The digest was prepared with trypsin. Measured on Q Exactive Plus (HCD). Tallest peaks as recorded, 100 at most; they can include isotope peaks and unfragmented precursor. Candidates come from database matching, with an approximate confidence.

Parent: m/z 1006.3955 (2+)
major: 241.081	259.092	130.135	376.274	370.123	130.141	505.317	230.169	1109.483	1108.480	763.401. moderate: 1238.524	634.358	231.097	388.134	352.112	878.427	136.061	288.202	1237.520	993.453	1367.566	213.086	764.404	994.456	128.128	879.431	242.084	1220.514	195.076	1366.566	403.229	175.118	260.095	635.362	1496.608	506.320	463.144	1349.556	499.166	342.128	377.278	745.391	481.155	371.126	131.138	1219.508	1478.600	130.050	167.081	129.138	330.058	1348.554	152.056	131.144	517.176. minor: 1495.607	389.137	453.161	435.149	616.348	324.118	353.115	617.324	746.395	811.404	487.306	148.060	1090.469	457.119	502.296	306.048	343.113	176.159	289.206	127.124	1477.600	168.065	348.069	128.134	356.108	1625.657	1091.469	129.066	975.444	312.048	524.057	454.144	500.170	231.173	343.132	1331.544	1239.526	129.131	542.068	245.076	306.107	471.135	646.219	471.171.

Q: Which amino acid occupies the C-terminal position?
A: K, that is, lysine.

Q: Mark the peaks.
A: 376.274 y(1) +K[+229.1629] | 505.317 y(2) +E | 634.358 y(3) +E | 763.401 y(4) +E | 878.427 y(5) +D | 993.453 y(6) +D | 1108.480 y(7) +D | 1237.520 y(8) +E | 1366.566 y(9) +E | 1495.607 y(10) +E | 259.092 b(2) +EE | 388.134 b(3) +E | 517.176 b(4) +E | 646.219 b(5) +E | 487.306 y(2)-H2O | 616.348 y(3)-H2O | 745.391 y(4)-H2O | 975.444 y(6)-H2O | 1090.469 y(7)-H2O | 1219.508 y(8)-H2O | 1348.554 y(9)-H2O | 1477.600 y(10)-H2O | 241.081 b(2)-H2O | 370.123 b(3)-H2O | 499.166 b(4)-H2O | 231.097 a(2) | 245.076 internal ED | 230.169 cleaved tag | 127.124 reporter ion | 128.128 reporter ion | 128.134 reporter ion | 129.131 reporter ion | 129.138 reporter ion | 130.135 reporter ion | 130.141 reporter ion | 131.138 reporter ion | 131.144 reporter ion | 231.173 cleaved tag M+1 | 242.084 b(2)-H2O M+1 | 260.095 b(2) M+1 | 371.126 b(3)-H2O M+1 | 377.278 y(1) M+1 | 389.137 b(3) M+1 | 500.170 b(4)-H2O M+1 | 506.320 y(2) M+1 | 635.362 y(3) M+1 | 746.395 y(4)-H2O M+1 | 764.404 y(4) M+1 | 879.431 y(5) M+1 | 994.456 y(6) M+1 | 1091.469 y(7)-H2O M+1 | 1109.483 y(7) M+1 | 1238.524 y(8) M+1 | 1239.526 y(8) M+2 | 1349.556 y(9)-H2O M+1 | 1367.566 y(9) M+1

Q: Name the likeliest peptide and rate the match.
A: EEEEEEEDDDEEEK[+229.1629]
Confidence: very high

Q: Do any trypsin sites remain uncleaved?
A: None were missed.